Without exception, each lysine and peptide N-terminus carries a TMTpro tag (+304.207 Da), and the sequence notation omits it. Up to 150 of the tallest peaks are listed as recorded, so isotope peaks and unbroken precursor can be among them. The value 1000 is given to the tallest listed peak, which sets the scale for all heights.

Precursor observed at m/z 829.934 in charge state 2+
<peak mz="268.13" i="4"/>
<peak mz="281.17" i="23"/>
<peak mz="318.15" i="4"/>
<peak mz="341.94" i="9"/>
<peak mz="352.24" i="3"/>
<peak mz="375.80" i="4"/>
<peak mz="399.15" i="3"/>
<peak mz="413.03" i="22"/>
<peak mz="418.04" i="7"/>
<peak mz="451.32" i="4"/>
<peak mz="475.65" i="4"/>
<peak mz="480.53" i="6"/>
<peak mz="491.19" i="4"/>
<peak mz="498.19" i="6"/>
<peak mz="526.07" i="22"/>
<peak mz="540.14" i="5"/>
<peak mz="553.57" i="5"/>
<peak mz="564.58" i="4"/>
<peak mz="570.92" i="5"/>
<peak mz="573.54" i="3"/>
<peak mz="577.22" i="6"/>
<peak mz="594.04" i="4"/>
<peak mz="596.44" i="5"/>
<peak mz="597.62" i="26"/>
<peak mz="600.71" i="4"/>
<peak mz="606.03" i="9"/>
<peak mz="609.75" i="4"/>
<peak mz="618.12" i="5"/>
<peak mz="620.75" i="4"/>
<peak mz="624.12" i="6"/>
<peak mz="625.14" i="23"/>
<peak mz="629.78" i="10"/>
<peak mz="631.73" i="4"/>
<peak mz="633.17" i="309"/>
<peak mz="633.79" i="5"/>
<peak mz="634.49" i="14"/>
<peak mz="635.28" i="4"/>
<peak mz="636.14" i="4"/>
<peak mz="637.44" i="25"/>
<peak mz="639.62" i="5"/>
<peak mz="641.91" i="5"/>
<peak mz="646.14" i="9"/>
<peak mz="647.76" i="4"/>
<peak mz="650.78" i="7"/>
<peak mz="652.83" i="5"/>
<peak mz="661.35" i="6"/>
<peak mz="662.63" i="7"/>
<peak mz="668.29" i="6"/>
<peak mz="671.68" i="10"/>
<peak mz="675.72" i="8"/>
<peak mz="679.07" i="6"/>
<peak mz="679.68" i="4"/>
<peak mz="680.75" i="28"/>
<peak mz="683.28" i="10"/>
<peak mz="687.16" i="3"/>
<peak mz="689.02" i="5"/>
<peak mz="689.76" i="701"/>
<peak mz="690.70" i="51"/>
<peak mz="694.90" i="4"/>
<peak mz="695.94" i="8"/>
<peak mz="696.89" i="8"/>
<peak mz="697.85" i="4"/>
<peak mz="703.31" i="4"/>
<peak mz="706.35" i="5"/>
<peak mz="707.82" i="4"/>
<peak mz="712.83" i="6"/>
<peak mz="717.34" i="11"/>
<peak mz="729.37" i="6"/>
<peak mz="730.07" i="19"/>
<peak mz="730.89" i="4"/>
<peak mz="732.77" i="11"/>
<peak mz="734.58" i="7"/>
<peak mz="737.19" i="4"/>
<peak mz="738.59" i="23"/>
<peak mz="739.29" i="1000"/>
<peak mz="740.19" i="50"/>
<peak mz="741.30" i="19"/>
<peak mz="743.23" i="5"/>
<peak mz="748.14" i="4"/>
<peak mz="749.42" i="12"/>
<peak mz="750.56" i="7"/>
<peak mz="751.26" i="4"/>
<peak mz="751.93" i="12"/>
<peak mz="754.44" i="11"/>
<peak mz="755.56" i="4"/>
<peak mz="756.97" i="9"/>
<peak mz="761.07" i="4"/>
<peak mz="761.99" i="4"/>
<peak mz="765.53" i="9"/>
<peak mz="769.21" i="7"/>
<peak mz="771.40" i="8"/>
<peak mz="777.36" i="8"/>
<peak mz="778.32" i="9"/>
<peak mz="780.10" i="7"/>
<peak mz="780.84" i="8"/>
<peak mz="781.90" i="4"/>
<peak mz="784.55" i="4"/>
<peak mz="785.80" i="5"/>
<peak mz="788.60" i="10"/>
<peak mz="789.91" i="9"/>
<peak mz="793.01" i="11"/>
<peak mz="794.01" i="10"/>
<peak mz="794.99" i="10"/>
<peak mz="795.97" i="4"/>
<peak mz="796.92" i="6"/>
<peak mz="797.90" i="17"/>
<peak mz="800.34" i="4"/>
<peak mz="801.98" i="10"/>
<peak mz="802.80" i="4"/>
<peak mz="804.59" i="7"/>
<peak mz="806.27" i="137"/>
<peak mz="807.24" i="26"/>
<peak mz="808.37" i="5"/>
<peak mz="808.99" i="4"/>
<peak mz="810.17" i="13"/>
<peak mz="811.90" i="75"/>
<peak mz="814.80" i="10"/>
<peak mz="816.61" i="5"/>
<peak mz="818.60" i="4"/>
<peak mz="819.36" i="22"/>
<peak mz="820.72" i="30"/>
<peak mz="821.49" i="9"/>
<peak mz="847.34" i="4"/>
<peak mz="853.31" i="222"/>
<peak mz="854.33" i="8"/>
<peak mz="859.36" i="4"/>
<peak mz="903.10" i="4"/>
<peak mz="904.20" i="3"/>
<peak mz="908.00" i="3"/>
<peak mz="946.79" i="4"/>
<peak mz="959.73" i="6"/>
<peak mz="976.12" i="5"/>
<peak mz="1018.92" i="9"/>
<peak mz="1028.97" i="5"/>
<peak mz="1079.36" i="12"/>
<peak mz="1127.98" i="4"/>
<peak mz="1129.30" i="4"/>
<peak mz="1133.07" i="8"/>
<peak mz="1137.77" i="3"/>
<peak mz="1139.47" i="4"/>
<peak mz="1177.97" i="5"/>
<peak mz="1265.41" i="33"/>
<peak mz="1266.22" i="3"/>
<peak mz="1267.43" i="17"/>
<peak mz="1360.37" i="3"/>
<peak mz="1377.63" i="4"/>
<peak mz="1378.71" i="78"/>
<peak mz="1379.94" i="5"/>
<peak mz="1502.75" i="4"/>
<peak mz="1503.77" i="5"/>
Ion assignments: {"281.17": "y2 +VY", "806.27": "y7", "853.31": "b5", "1265.41": "b9", "1378.71": "b10 +I", "820.72": "prec-H2O(2+)", "807.24": "y7 iso1", "854.33": "b5 iso1", "1266.22": "b9 iso1"}
Top candidate: SQYGLPEDAIVY
Probability: 0.90
Modifications: only the fixed ones
Chemical formula: C70[13C]7H116N14[15N]2O24
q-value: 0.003
From protein: UDP-N-acetylglucosamine--peptide N-acetylglucosaminyltransferase 110 kDa subunit (OGT, O15294)
Observed mass: 1657.853 Da
Order not fixed by the main ion series: S1-L5, P6-A9, V11-Y12

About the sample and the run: The sample analysed here came from Homo sapiens. Sample conditions: strain: THP-1; material: cells, anti-FLAG immunoprecipitate; treatment: anti-FLAG pull-down; mixed bait: parental, FLAG-KANSL2, FLAG-KANSL3, FLAG-KAT8. Digestion: trypsin. Instrument and fragmentation method: Orbitrap Fusion Lumos, CID. Expect fragment mass errors of up to 0.5 m/z.